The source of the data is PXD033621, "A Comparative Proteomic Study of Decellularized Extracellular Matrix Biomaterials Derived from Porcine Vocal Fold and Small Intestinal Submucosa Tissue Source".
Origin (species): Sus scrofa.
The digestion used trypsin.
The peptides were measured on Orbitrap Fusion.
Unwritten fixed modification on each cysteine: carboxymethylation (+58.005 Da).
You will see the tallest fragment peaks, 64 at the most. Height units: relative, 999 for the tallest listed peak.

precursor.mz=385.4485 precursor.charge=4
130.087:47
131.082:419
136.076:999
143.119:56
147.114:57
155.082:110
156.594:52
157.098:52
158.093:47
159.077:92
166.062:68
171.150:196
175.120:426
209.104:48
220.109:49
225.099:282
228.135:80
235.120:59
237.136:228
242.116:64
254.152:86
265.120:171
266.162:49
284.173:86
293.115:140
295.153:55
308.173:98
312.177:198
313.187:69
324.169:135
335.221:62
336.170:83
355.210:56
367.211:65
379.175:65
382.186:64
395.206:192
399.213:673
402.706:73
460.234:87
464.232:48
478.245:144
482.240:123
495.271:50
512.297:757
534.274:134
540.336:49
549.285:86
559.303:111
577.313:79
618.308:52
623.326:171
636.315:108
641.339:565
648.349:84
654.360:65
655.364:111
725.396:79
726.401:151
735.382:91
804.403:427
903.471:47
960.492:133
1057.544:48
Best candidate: SAVHSPGVYELSHR, 99%
PTMs: none
Calculated monoisotopic mass: 1537.7637 Da
Precursor error: +0.7 ppm
Bond coverage: 11 of 13
Neutral mass: 1537.765 Da
Peak labels:
130.087:47 = unknown
131.082:419 = a2
136.076:999 = Y immonium
143.119:56 = unknown
147.114:57 = unknown
155.082:110 = internal PG
156.594:52 = y2²⁺
157.098:52 = internal GV
158.093:47 = y1-NH3
159.077:92 = b2
166.062:68 = unknown
171.150:196 = unknown
175.120:426 = y1
209.104:48 = unknown
220.109:49 = unknown
225.099:282 = internal HS
228.135:80 = unknown
235.120:59 = unknown
237.136:228 = internal VH
242.116:64 = internal SPG
254.152:86 = internal PGV
265.120:171 = internal YE-CO
266.162:49 = unknown
284.173:86 = unknown
293.115:140 = internal YE
295.153:55 = y2-NH3
308.173:98 = internal AVH
312.177:198 = y2
313.187:69 = unknown
324.169:135 = internal VHS
335.221:62 = unknown
336.170:83 = unknown
355.210:56 = unknown
367.211:65 = a4
379.175:65 = internal HSPG
382.186:64 = y3-NH3
395.206:192 = b4
399.213:673 = y3
402.706:73 = y6²⁺
460.234:87 = unknown
464.232:48 = b5-H2O
478.245:144 = unknown
482.240:123 = b5
495.271:50 = y4-NH3
512.297:757 = y4
534.274:134 = unknown
540.336:49 = unknown
549.285:86 = unknown
559.303:111 = unknown
577.313:79 = unknown
618.308:52 = b7-H2O
623.326:171 = y5-H2O
636.315:108 = b7
641.339:565 = y5
648.349:84 = unknown
654.360:65 = unknown
655.364:111 = unknown
725.396:79 = unknown
726.401:151 = unknown
735.382:91 = b8
804.403:427 = y6
903.471:47 = y7
960.492:133 = y8
1057.544:48 = y9